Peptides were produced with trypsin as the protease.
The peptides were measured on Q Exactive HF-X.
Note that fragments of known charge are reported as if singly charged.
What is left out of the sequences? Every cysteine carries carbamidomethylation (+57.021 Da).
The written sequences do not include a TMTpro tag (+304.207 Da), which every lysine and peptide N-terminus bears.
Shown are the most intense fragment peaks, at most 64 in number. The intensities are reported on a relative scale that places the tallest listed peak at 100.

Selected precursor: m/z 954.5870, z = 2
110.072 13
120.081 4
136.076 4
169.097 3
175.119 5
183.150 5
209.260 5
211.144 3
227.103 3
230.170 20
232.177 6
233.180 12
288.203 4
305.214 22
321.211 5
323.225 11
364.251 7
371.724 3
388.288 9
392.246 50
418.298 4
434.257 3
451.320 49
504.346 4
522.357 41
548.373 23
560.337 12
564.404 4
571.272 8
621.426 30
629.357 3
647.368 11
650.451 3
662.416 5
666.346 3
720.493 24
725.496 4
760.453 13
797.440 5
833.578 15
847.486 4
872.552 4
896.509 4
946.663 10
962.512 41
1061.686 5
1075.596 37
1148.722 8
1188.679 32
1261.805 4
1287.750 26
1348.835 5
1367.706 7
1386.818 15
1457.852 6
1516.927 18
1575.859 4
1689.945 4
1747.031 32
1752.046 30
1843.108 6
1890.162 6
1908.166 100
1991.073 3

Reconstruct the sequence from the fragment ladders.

Taking the precursor at m/z 954.5870 with its charge of 2+, we get a neutral mass of 1907.159 Da.

From a start of water plus a proton (19.018), the y ions read from the C-terminal end:
y1 451.320: +432.302 = K(+304.21)
y2 522.357: +71.037 = A
y3 621.426: +99.069 = V
y4 720.493: +99.067 = V
y5 833.578: +113.085 = L/I
y6 946.663: +113.085 = L/I
y7 1061.686: +115.023 = D
y8 1148.722: +87.036 = S
y9 1261.805: +113.083 = L/I
y10 1348.835: +87.030 = S
y12 1516.927: +168.092 = a gap that could be A + P
From: last y ion; to: whole peptide (MH+); difference: 391.24 = S with the terminal +304.21

We read the b series from the N-terminus, starting from a proton (1.007):
b1 392.246: +391.239 = S with the terminal +304.21
b3 560.337: +168.091 = a gap that could be A + P
b4 647.368: +87.031 = S
b5 760.453: +113.085 = L/I
b6 847.486: +87.033 = S
b7 962.512: +115.026 = D
b8 1075.596: +113.084 = L/I
b9 1188.679: +113.083 = L/I
b10 1287.750: +99.071 = V
b11 1386.818: +99.068 = V
b12 1457.852: +71.034 = A
Gap from the last b ion to MH+ - H2O: 432.30 = K(+304.21)

Combined: S{168.091}SLSDLLVVAK. These steps give only the mass of each gap. L stands for leucine or isoleucine, which have the same mass.

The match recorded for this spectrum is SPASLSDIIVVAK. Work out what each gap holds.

168.091: PA, 168.090 by calculation
Whole peptide: calculated 1907.159 Da, measured 1907.159.

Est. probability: 0.99
Fragment ions: 169.097 int PA | 305.214 whole tag | 364.251 a1+ | 392.246 b1+ | 451.320 y1+ | 504.346 y2-H2O+ | 522.357 y2+ | 560.337 b3+ | 571.272 int PASLSD | 621.426 y3+ | 629.357 b4-H2O+ | 647.368 b4+ | 720.493 y4+ | 760.453 b5+ | 833.578 y5+ | 847.486 b6+ | 946.663 y6+ | 962.512 b7+ | 1061.686 y7+ | 1075.596 b8+ | 1148.722 y8+ | 1188.679 b9+ | 1261.805 y9+ | 1287.750 b10+ | 1348.835 y10+ | 1386.818 b11+ | 1457.852 b12+ | 1516.927 y12+ | 1908.166 precursor+